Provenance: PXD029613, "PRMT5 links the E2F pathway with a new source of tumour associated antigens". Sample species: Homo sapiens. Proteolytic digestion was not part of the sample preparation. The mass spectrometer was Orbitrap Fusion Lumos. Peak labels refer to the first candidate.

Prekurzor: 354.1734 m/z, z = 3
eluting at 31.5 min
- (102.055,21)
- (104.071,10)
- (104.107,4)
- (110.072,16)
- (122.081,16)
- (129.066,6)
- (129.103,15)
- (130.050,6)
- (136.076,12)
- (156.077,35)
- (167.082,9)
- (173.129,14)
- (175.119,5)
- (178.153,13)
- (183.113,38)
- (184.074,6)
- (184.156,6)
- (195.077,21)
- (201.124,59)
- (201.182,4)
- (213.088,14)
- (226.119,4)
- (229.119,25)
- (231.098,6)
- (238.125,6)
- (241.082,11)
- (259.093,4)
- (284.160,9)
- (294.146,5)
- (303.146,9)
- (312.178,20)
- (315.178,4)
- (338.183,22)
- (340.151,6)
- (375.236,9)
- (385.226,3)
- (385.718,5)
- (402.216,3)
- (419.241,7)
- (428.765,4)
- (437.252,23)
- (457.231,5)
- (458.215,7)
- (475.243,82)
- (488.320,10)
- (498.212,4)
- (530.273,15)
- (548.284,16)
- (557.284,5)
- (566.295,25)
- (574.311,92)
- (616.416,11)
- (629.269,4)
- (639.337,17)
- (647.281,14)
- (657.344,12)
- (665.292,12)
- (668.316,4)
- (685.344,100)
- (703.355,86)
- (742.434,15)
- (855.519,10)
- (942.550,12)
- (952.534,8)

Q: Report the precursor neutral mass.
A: 1059.498 Da, the result of (m/z minus 1.00728) times 3.

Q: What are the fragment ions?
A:
y5-H2O	685.344
y4	574.311
y5	703.355
y3	475.243
internal EV-CO	201.124
y1	156.077
internal EV	229.119
a1	102.055
y2	312.178
immonium H	110.072
internal EVYR	548.284
immonium Y	136.076
b2-H2O	241.082
internal VYR	419.241
y3-NH3	458.215
y3 2+	238.125
b3-H2O	340.151
a2	231.098
y7-H2O 2+	457.231
y4-NH3	557.284
b2	259.093

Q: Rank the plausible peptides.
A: EEVEVYRH
Confidence: firm
Other possibilities: none

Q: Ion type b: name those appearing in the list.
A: b2.